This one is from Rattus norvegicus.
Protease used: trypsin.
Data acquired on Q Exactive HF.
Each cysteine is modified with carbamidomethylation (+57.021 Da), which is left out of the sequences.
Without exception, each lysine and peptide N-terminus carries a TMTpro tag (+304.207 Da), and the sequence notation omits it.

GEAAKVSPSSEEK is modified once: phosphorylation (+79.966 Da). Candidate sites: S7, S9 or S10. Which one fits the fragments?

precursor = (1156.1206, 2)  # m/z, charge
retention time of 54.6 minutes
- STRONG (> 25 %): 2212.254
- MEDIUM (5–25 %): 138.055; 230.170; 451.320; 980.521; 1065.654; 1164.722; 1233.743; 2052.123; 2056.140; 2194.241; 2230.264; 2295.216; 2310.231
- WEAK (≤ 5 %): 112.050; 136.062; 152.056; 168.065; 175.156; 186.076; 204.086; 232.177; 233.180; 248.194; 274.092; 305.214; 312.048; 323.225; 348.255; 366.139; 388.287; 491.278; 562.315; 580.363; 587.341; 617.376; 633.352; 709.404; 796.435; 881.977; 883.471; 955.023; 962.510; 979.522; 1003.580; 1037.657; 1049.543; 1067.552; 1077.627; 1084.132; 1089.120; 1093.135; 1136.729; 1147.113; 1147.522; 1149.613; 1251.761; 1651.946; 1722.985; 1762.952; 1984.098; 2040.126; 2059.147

Supporting ion data: y5 at 883.471 and y6 at 980.521. Fit: S7, not S9. Modification at S7 explains y4 at 796.435, y5 at 883.471 and y6 at 980.521; modification at S10 does not. S7 carries the modification: GEAAKVS[Phospho]PSSEEK.

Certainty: very strong
What each peak is: 451.320 = y1; 580.363 = y2; 709.404 = y3; 796.435 = y4; 883.471 = y5; 980.521 = y6; 1147.522 = y7; 491.278 = b2; 562.315 = b3; 633.352 = b4; 1065.654 = b5; 1164.722 = b6; 962.510 = y6-H2O; 1049.543 = y7-H3PO4; 1651.946 = y10-H3PO4; 1722.985 = y11-H3PO4; 1233.743 = b7-H3PO4; 617.376 = b7-H3PO4(2+); 1762.952 = b12-H3PO4; 881.977 = b12-H3PO4(2+); 1037.657 = a5; 1136.729 = a6; 1147.113 = parent-H2O(2+); 305.214 = cleaved tag